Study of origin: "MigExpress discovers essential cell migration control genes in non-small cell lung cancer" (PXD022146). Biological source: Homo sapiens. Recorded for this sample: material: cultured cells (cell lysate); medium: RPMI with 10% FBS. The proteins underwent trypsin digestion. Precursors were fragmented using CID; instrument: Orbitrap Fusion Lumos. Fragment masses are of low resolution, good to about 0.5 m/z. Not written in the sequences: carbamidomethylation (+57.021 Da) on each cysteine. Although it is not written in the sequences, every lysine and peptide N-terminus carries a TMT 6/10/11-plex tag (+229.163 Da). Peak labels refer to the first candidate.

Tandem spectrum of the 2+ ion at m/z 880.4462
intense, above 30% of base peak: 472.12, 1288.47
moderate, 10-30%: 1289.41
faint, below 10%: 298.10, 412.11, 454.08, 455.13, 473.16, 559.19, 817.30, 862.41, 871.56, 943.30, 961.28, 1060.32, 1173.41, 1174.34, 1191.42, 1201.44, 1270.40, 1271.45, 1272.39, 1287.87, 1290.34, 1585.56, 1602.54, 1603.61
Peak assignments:
472.12  y4
559.19  b5
817.30  b8 +GSN
961.28  b10 +GS
1060.32  b11 +V
1173.41  b12 +L
1288.47  b13 +D
1585.56  b16 +PAE
454.08  y4-H2O
455.13  y4-NH3
1270.40  b13-H2O
1271.45  b13-NH3
871.56  parent-H2O^2+
473.16  y4 isotope
1174.34  b12 isotope
1289.41  b13 isotope
Shortlist:
1. SGGGAGSNGSVLDPAER, probability 99%
Molecular formula: C68[13C]4H119N22[15N]O28
Monoisotopic mass: 1758.8699 Da
Precursor mass error: +4.5 ppm
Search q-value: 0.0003
Precursor neutral mass: 1758.878 Da
Order taken from the database: S1-A5, G6-N8, G9-S10, P14-E16